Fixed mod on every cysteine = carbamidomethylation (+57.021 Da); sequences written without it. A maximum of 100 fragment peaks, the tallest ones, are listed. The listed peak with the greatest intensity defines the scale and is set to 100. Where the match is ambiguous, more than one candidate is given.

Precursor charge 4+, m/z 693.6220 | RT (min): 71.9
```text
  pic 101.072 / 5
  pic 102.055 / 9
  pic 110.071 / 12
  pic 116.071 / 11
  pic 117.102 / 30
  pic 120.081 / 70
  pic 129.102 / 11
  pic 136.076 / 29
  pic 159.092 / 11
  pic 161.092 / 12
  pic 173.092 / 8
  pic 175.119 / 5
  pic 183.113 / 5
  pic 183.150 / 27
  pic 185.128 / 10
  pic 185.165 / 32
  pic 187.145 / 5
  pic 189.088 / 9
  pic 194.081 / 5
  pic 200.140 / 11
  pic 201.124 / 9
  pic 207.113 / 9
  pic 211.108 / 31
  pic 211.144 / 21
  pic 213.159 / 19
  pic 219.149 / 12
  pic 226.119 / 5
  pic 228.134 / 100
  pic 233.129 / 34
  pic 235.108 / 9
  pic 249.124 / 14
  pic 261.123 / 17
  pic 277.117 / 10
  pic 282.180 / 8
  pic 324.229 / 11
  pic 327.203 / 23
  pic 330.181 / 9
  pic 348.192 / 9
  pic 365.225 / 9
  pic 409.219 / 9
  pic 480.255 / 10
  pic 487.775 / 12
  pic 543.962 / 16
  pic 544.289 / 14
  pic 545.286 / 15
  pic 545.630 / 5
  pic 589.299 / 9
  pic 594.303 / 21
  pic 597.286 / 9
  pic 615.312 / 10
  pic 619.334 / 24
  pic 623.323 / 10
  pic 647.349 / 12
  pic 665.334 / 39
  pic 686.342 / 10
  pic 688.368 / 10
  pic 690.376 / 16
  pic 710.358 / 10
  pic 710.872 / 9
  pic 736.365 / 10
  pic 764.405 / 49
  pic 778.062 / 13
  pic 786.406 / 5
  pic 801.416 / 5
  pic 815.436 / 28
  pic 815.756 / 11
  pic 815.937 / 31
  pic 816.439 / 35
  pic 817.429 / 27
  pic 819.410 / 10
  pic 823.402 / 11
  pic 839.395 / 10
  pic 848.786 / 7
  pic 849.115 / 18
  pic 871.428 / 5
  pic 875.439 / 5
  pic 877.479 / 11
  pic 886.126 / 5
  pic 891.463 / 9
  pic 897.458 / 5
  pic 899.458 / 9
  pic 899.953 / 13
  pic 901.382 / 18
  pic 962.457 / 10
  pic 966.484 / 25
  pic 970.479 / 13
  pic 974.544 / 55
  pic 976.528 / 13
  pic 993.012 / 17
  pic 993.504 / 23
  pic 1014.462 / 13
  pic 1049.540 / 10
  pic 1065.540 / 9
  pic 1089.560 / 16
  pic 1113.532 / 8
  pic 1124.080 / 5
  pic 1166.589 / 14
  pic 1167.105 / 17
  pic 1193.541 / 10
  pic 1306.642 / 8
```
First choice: VQVLSFLWTHTQNKDPIVANAAYR
Confidence: 99%
Chemical formula: C127H195N35O35; Precursor mass error: +1.2 ppm; Intensity explained: 51%; From protein: Focadhesin (FOCAD, Q5VW36)
Ions assigned: 228.134 b2, 120.081 Imm-F, 974.544 y9, 764.405 y7, 665.334 y6, 185.165 internal VL-CO, 211.108 b2-NH3, 136.076 Imm-Y, 183.150 internal PI-CO, 327.203 b3, 211.144 internal PI, 594.303 y5, 213.159 internal VL, 849.115 y22^3+i, 993.012 y17^2, 1089.560 y10, 545.286 y10^2, 1166.589 y20^2, 899.953 y16^2, 778.062 y20^3, 487.775 y9^2, 110.071 Imm-H, 815.756 y21^3, 200.140 a2, 877.479 y8, 159.092 Imm-W, 1049.540 y18^2, 480.255 y4, 235.108 internal SF, 891.463 y23^3, 330.181 internal LSF-H2O, 201.124 internal LS, 409.219 y3, 207.113 internal SF-CO, 899.458 b15^2, 348.192 internal LSF, 848.786 y22^3, 183.113 internal LS-H2O, 175.119 y1, 101.072 Imm-Q

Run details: Derived from Homo sapiens. The sample: extract: diGly (K-epsilon-GG) ubiquitin remnant enrichment; method: triplex SILAC (light/medium/heavy), basic reversed-phase fractionation, Q Exactive; silac mix: light DMSO, medium lenalidomide 1 uM, heavy lenalidomide 10 uM; fraction: 5. Proteolysis: trypsin. Fragmented by HCD.